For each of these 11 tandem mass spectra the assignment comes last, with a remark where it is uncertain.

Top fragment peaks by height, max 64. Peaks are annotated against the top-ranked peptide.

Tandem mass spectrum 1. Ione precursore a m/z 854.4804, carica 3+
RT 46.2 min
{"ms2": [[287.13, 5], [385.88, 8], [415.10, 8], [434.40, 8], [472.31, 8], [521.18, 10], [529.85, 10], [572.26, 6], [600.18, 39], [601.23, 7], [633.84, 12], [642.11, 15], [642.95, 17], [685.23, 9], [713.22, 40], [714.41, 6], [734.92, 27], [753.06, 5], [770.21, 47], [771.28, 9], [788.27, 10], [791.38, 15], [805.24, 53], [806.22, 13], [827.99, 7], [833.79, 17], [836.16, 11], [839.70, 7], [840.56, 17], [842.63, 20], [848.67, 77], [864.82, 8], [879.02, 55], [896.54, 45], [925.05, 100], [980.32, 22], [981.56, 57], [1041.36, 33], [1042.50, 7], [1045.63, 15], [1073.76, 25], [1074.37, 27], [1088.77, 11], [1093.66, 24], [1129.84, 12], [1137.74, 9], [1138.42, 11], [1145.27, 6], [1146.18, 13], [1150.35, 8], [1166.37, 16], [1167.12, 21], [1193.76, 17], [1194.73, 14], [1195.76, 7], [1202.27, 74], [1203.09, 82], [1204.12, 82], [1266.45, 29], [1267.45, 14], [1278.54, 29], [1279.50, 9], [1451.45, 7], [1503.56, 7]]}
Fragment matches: 805.24 [y8]; 529.85 [y10++ +PR]; 642.11 [y12++ +PQ]; 734.92 [y14++ +GQ]; 791.38 [y15++ +L]; 896.54 [y17++ +PL]; 925.05 [y18++ +G]; 981.56 [y19++ +L]; 1045.63 [y20++ +Q]; 1074.37 [y21++ +G]; 1138.42 [y22++ +Q]; 287.13 [b1 +[+229.1629]-G]; 415.10 [b2 +Q]; 600.18 [b4 +GQ]; 713.22 [b5 +L]; 770.21 [b6 +G]; 980.32 [b8 +PL]; 1278.54 [b11 +LGQ]; 1503.56 [b13 +PQ]; 879.02 [b15++ +PR]; 1088.77 [b19++]; 1145.27 [b21++ +GG]; 788.27 [y8-NH3]; 1041.36 [y10-NH3]; 572.26 [a4]; 685.23 [a5]; 848.67 [prec-H2O+++]; 601.23 [b4 13C]; 714.41 [b5 13C]; 771.28 [b6 13C]; 806.22 [y8 13C]; 1042.50 [y10-NH3 13C]; 1279.50 [b11 13C]
Possible identities:
- [+229.1629]-GQGQLGPLLGQPQPRPPPQGGPR	99%
Theoretical neutral mass: 2560.4189 Da | Mass error: +0.2 ppm | Matched intensity: 58% | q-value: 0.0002 | Protein match: Synapsin-3 (Syn3, Q8JZP2) | Specificity: one end was not made by the enzyme

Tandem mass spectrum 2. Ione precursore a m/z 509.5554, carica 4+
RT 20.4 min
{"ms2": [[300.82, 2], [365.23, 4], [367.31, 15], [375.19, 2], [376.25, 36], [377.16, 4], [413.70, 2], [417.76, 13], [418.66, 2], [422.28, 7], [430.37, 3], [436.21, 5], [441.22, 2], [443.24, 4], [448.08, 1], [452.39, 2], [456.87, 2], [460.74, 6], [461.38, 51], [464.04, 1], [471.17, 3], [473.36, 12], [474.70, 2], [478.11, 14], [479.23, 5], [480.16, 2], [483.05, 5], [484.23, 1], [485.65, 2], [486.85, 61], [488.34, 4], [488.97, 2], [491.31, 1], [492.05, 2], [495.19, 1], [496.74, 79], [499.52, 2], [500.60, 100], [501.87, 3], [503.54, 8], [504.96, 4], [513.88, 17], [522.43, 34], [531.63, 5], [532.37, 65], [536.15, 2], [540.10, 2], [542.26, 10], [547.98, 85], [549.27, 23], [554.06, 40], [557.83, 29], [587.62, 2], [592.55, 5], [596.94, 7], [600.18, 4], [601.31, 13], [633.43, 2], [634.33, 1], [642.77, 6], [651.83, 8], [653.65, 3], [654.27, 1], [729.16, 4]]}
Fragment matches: 376.25 [y1 +K[+229.1629]]; 367.31 [y2++ +K[+229.1629]]; 417.76 [y3++ +T]; 461.38 [y4++ +S]; 532.37 [y6++ +AA]; 596.94 [y7++ +E]; 486.85 [b6++]; 557.83 [b8++ +AA]; 601.31 [b9++ +S]; 651.83 [b10++ +T]; 478.11 [b6-H2O++ or b6-NH3++]; 522.43 [b7++ or y10+++]; 549.27 [b8-NH3++ or b8-H2O++]; 377.16 [y1 13C]
Possible identities:
- K[+229.1629]LEENEAASTK[+229.1629]K[+229.1629]	65%
- [+229.1629]-KLEENEAASTK[+229.1629]K[+229.1629]	30%
The peaks do not settle the modification site.
Protein match: SUMO-activating enzyme subunit 2 (Uba2, Q9Z1F9)

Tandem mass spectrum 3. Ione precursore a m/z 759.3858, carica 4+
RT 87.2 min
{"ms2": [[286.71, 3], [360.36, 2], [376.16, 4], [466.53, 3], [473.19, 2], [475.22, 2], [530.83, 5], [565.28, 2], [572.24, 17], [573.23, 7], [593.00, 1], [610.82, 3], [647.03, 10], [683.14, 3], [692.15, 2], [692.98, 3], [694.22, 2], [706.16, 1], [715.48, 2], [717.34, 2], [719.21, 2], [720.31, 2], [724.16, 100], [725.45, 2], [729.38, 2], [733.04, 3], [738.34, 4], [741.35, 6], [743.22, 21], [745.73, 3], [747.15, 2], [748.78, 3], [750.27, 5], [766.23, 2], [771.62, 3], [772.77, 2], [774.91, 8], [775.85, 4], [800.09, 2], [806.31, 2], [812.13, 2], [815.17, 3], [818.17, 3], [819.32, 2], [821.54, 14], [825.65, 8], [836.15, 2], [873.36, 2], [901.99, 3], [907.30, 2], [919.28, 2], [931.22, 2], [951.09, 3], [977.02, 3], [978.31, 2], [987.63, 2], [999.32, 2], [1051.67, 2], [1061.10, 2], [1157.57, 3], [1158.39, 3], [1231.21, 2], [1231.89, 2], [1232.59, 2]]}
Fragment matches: 376.16 [y1 +K[+229.1629]]; 572.24 [y3 +PV]; 286.71 [y3++]; 774.91 [y12++]; 825.65 [y13++ +T]; 743.22 [b11++]; 1157.57 [b19++]; 573.23 [y3 13C]
Possible identities:
- [+229.1629]-SVSDSILEC[+57.0215]YTPAQTTSDEFPVK[+229.1629] via the M+2 peak	90%
Theoretical neutral mass: 3031.5102 Da | Matched intensity: 22% | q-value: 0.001 | Protein match: Hepatocyte growth factor receptor (Met, P16056)

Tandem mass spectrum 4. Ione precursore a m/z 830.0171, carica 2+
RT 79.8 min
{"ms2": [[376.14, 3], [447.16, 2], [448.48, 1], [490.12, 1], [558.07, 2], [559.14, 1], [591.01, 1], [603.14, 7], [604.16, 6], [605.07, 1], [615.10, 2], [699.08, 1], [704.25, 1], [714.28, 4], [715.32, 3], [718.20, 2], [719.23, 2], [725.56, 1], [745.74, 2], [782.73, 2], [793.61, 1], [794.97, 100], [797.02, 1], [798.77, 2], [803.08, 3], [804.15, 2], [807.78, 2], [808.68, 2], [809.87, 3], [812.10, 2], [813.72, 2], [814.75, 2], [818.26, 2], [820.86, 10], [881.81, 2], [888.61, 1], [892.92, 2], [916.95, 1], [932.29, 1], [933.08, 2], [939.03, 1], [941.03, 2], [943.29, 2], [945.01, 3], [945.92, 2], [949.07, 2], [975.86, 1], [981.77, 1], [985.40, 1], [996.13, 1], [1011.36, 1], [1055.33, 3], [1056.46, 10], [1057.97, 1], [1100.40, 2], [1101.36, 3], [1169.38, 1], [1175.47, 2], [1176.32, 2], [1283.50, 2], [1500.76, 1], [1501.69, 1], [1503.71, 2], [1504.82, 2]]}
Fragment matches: 376.14 [y1 +K[+229.1629]]; 603.14 [y3 +LN]; 558.07 [b4]; 615.10 [b5 +G]; 714.28 [b6 +V]; 1055.33 [b9 +LLD]; 1283.50 [y10-NH3]
Possible identities:
- [+229.1629]-GATVGVLLDLNK[+229.1629] via the M+1 peak	98%
Theoretical neutral mass: 1657.0180 Da | Matched intensity: 10% | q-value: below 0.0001 | Protein match: Tripartite motif-containing protein 67 (Trim67, Q505D9)

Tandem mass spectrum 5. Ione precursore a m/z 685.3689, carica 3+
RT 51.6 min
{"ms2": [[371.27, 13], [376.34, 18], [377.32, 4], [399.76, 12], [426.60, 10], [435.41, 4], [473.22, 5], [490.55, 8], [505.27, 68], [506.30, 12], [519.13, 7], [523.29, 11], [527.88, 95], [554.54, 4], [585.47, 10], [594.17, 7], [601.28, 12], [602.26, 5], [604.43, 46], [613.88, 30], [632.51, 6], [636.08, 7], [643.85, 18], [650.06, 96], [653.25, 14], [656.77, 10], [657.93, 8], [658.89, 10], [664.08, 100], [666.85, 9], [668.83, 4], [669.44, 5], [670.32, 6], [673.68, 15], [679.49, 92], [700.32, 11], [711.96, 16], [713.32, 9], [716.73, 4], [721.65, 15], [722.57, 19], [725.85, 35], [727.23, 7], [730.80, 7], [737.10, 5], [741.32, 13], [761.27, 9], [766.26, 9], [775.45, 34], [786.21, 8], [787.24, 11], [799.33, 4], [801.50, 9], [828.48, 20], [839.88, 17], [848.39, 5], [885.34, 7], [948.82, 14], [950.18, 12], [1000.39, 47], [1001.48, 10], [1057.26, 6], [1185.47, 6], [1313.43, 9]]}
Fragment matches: 376.34 [y1 +K[+229.1629]]; 505.27 [y2 +E]; 604.43 [y3 +V]; 741.32 [y4 +H]; 371.27 [y4++]; 435.41 [y5++ +Q]; 527.88 [y7++ +GQ]; 585.47 [y8++ +N[+0.9840]]; 613.88 [y9++ +G]; 727.23 [y11++ +VQ]; 848.39 [y13++ +LE]; 601.28 [b3 +[+229.1629]-ELE]; 700.32 [b4 +V]; 828.48 [b5 +Q]; 885.34 [b6 +G]; 1000.39 [b7 +N[+0.9840]]; 1185.47 [b9 +GQ]; 1313.43 [b10 +Q]; 725.85 [b11++ +H]; 775.45 [b12++ +V]; 668.83 [y10-H2O++]; 679.49 [prec-H2O+++]; 377.32 [y1 13C]; 506.30 [y2 13C]; 602.26 [b3 13C]; 1001.48 [b7 13C]
Possible identities:
- [+229.1629]-ELEVQGN[+0.9840]GQQHVEK[+229.1629]	99%
Theoretical neutral mass: 2053.0846 Da | Mass error: +0.1 ppm | Matched intensity: 53% | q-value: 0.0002 | Protein match: Plexin-A2 (Plxna2, P70207)

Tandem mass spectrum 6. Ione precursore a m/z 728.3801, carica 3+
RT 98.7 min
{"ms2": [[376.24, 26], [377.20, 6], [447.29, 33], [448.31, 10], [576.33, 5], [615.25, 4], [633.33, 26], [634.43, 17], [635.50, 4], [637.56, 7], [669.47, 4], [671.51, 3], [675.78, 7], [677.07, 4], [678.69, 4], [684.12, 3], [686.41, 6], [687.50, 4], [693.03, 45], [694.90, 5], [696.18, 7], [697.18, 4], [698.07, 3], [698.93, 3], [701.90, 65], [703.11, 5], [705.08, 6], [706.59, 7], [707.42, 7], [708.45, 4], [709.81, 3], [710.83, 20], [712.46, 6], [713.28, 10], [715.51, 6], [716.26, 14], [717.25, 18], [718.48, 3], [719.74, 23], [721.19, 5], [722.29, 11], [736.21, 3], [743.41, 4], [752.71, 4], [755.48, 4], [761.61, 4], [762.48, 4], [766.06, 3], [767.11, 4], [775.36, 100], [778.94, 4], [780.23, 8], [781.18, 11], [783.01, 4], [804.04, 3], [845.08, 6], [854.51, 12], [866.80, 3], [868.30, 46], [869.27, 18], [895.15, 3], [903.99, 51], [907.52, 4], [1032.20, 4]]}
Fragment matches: 376.24 [y1 +K[+229.1629]]; 447.29 [y2 +A]; 633.33 [y3 +W]; 576.33 [y7++]; 669.47 [y8++ +W]; 716.26 [b4]; 701.90 [b9++]; 775.36 [b10++ +F]; 868.30 [b11++ +W]; 903.99 [b12++ +A]; 693.03 [b9-H2O++]; 722.29 [prec-H2O+++]; 377.20 [y1 13C]; 448.31 [y2 13C]
Possible identities:
- [+229.1629]-QETQEWN[+0.9840]QQFWAK[+229.1629] via the M+1 peak	65%
- [+229.1629]-QETQEWNQ[+0.9840]QFWAK[+229.1629] via the M+1 peak	10%
- [+229.1629]-QETQEWNQQ[+0.9840]FWAK[+229.1629] via the M+1 peak	10%
- something unlisted	15%
Protein match: Cytochrome c oxidase assembly factor 8 (Coa8, Q9CQW7)

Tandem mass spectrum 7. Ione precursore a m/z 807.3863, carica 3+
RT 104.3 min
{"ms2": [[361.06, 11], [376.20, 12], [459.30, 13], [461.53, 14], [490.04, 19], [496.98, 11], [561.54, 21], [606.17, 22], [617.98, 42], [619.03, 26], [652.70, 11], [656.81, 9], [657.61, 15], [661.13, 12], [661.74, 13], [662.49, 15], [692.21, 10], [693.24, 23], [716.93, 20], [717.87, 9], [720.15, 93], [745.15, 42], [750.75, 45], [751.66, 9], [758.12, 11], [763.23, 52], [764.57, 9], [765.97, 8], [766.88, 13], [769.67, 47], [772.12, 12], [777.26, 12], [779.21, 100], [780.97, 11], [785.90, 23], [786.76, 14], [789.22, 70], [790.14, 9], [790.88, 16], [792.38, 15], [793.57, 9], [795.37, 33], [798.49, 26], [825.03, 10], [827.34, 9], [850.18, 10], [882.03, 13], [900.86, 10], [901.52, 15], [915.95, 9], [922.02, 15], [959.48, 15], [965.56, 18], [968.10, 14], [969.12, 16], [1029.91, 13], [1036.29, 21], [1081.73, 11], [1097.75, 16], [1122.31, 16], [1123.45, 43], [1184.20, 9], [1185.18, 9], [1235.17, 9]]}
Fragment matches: 361.06 [y2 +WR]; 490.04 [y3 +E]; 968.10 [y7]; 1184.20 [y9 +SE]; 617.98 [b9++]; 661.13 [b10++ +S]; 769.67 [b12++ +ES]; 1122.31 [b17++]; 716.93 [b11-H2O++]
Possible identities:
- [+229.1629]-TLC[+57.0215]FAVAEISESDFEEWR via the M+2 peak	65%
- something unlisted	35%

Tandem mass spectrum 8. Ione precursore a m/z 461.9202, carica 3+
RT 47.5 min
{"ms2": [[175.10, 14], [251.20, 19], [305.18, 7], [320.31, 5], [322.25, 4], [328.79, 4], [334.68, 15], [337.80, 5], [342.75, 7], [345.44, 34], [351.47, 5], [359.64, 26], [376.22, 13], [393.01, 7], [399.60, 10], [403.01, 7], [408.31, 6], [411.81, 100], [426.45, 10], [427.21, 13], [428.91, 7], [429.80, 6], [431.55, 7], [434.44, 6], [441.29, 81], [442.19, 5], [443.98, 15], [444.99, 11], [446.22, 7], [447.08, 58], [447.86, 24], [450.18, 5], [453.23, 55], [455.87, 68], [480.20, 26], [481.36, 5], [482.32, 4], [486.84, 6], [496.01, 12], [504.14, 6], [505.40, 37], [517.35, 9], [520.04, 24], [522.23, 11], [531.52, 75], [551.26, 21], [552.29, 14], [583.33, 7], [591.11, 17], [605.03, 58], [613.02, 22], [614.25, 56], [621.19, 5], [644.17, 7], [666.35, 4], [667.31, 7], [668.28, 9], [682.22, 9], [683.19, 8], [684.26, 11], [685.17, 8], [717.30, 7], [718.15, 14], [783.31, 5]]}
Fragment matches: 175.10 [y1 +R]; 322.25 [y2 +F]; 480.20 [y4 +SA]; 551.26 [y5 +A]; 682.22 [y6 +M]; 783.31 [y7 +T]; 520.04 [y9++ +RV]; 251.20 [b2++ +[+229.1629]-DR]; 496.01 [b7++]; 531.52 [b8++ +A]; 605.03 [b9++ +F]; 305.18 [y2-NH3]; 376.22 [y3-NH3]; 583.33 [b3-NH3]; 522.23 [b8-H2O++]; 455.87 [prec-H2O+++]; 481.36 [y4 13C]
Possible identities:
- [+229.1629]-DRVTMASAFR via the M+1 peak	99%
Theoretical neutral mass: 1381.7339 Da | Matched intensity: 32% | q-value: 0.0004 | Protein match: FSD1-like protein (Fsd1l, Q8BYN5)

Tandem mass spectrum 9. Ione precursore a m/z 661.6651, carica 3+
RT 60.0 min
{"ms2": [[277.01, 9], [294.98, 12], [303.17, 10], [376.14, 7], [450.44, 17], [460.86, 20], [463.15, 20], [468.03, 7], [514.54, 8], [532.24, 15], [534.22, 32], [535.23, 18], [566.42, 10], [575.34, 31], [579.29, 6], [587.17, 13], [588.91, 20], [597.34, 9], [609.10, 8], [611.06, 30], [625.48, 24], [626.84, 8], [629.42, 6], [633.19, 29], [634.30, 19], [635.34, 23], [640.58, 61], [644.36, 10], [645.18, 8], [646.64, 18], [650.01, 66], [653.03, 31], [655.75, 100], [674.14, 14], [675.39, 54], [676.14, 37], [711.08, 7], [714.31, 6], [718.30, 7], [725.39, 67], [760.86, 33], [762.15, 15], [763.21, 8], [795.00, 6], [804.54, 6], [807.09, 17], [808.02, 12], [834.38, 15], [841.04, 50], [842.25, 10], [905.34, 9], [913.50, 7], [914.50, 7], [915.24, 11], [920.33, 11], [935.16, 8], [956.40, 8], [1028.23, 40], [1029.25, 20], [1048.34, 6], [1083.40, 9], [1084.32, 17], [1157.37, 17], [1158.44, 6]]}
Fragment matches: 303.17 [y2 +QR]; 587.17 [y5 +GNI]; 674.14 [y6 +S]; 834.38 [y7 +C[+57.0215]]; 468.03 [y8++ +T]; 532.24 [y9++ +Q]; 588.91 [y10++ +I]; 920.33 [b6]; 1048.34 [b7 +Q]; 575.34 [b8++ +T]; 841.04 [b13++]; 905.34 [b14++ +Q]; 566.42 [b8-H2O++]; 718.30 [b11-H2O++]; 579.29 [a3]
Possible identities:
- [+229.1629]-DFN[+0.9840]SIIQTC[+57.0215]SGNIQR	90%
Theoretical neutral mass: 1981.9730 Da | Mass error: +0.2 ppm | Matched intensity: 18% | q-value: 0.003 | Protein match: Syntaxin-12 (Stx12, Q9ER00)

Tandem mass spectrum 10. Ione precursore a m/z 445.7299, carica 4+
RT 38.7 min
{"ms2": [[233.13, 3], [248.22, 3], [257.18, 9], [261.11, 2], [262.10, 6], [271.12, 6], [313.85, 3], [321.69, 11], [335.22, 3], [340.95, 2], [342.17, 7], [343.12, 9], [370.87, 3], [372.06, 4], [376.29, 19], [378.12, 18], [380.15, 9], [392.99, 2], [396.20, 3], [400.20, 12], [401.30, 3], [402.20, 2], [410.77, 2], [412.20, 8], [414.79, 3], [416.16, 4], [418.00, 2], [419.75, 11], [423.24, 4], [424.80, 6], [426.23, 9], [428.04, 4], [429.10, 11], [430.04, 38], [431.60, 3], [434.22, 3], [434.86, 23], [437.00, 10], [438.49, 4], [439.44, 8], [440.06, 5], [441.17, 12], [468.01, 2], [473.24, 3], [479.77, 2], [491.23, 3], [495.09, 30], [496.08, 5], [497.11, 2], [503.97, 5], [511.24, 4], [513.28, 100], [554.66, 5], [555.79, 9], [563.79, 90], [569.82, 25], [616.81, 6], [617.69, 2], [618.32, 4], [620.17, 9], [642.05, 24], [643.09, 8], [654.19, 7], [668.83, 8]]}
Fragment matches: 495.09 [y3 +C[+57.0215]C[+57.0215]R]; 642.05 [y4 +F]; 321.69 [y4++]; 378.12 [y5++ +I]; 563.79 [y8++ +HD[-18.0106]H]; 376.29 [y8+++]; 620.17 [y9++ +I]; 343.12 [b1 +[+229.1629]-L]; 569.82 [b8++]; 426.23 [b2-H2O]; 513.28 [a3 or b7++]; 441.17 [prec-H2O++++]; 496.08 [y3 13C]; 643.09 [y4 13C]
Possible identities:
- [+229.1629]-LTPIHD[-18.0106]HIFC[+57.0215]C[+57.0215]R	85%
- something unlisted	15%
Theoretical neutral mass: 1778.8912 Da | Mass error: -0.4 ppm | Matched intensity: 56% | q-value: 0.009 | Protein match: Proteasome subunit beta type-6 (Psmb6, Q60692)

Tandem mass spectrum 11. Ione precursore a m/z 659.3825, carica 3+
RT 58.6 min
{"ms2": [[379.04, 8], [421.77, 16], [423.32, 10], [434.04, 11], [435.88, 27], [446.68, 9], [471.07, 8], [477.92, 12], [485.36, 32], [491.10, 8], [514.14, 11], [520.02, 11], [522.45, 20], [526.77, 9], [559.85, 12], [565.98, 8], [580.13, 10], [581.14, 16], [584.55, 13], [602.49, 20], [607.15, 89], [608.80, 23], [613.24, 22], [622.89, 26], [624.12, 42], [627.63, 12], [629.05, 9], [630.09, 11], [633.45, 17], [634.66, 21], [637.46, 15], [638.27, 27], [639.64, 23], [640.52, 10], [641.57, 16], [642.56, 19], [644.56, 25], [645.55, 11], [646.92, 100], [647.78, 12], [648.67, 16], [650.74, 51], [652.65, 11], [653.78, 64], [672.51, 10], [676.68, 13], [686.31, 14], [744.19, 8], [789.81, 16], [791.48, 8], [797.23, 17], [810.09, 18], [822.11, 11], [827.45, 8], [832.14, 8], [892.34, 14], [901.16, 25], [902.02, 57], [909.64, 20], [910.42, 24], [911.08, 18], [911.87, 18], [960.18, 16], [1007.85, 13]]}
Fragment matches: 633.45 [y5]; 435.88 [b4++]; 485.36 [b5++ +V]; 514.14 [b6++ +G]; 622.89 [b7++ +W[+31.9898]]; 672.51 [b8++ or a2]; 653.78 [prec-H2O+++]
Possible identities:
- [+229.1629]-K[+229.1629]LGLVGW[+31.9898]VQNTDR	85%
- something unlisted	15%
Theoretical neutral mass: 1975.1257 Da | Mass error: +0.0 ppm | Matched intensity: 15% | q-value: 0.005 | Protein match: Acylphosphatase-1 (Acyp1, P56376)

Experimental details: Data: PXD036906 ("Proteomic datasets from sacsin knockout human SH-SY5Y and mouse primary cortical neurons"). The specimen is from Mus musculus. Digestion protease: trypsin. Fragmentation mode: CID. The fragment scans are low resolution (about ±0.5 m/z).